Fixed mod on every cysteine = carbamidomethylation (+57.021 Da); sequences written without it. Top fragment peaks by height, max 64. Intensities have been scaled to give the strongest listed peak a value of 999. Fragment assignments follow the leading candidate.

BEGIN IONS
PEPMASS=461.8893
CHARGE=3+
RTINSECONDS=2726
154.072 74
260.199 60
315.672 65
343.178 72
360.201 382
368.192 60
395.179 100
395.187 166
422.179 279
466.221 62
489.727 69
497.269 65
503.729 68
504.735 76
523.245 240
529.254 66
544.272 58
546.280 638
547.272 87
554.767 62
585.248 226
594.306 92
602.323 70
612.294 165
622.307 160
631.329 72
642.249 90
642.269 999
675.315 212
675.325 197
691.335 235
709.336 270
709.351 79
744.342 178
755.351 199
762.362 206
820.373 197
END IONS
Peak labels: 546.28 is y4+, 360.20 is y3+, 709.34 is b7+, 523.25 is b5+, 691.34 is b7-H2O+, 762.36 is y6+, 675.33 is y5+, 820.37 is b8-H2O+, 744.34 is y6-H2O+, 395.19 is internal-WHA, 622.31 is b6+, 395.18 is b3+, 343.18 is y3-NH3+, 503.73 is b9-H2O++, 529.25 is y4-NH3+, 466.22 is b4+, 554.77 is y10-H2O++
Sequence: AWHAGVSEWQGR
Chance of being right: 99%
Mods: none; Formula: C62H86N20O17; Theoretical neutral mass: 1382.6480 Da; Order not fixed by the main ion series: A1-H3, Q10-R12

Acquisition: Protease: trypsin. For these measurements the instrument was timsTOF HT.